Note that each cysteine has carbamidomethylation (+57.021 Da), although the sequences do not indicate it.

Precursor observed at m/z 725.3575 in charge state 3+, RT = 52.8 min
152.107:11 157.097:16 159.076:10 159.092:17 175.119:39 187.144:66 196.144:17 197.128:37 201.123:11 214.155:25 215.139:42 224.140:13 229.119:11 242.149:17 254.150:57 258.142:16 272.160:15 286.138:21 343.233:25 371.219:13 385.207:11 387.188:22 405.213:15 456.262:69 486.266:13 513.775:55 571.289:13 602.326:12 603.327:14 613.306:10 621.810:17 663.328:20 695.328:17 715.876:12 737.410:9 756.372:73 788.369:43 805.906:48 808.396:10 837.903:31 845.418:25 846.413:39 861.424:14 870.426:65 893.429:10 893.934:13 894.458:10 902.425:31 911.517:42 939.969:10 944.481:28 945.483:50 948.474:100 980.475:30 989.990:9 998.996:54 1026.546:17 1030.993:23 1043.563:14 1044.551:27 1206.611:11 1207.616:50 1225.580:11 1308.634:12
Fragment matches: y1 +R (175.12), y8 (911.52), y8^2 (456.26), y9 +D (1026.55), y9^2 (513.78), y10^2 +D (571.29), y11^2 +T (621.81), y12^2 +M(+15.99) (695.33), y13^2 +W (788.37), y14^2 +V (837.90), y15^2 +E (902.43), y17^2 +GV (980.48), y18^2 +T (1030.99), b2 +IT (215.14), b3 +G (272.16), y11-NH3 (1225.58), y12-CH4SO^2 (663.33), y13-CH4SO^2 (756.37), y14-CH4SO^2 (805.91), y15-CH4SO^2 (870.43), y17-CH4SO^2 (948.47), y18-CH4SO^2 (999.00), b2-H2O (197.13), b3-H2O (254.15), a2 (187.14), GV internal (157.10), TG internal (159.08), VE-CO internal (201.12), VE internal (229.12), GVE internal (286.14), GVEV internal (385.21), TGVE internal (387.19), Imm-W (159.09)
Interpretation: ITGVEVWM(+15.99)TDDSSHLVGRR
Conf.: secure
Elemental formula: C92H148N28O31S
Theoretical neutral mass: 2173.0586 Da
Intensity explained: 67%
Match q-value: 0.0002
Protein's organism: Dreissena polymorpha
Order not fixed by the main ion series: S12-R18
Further peaks fit a co-eluting peptide: QLYVVNEGIQER, 2+, precursor 724.38. Ions: b2 (242.15), b3 (405.21), y5 (602.33), y8 (944.48), y10 (1206.61)

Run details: The sample derives from Dreissena polymorpha. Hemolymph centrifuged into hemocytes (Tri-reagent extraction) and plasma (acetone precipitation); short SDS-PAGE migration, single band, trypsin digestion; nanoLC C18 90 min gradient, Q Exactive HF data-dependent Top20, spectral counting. Protein cleavage by trypsin. The peptides were measured on Q Exactive HF.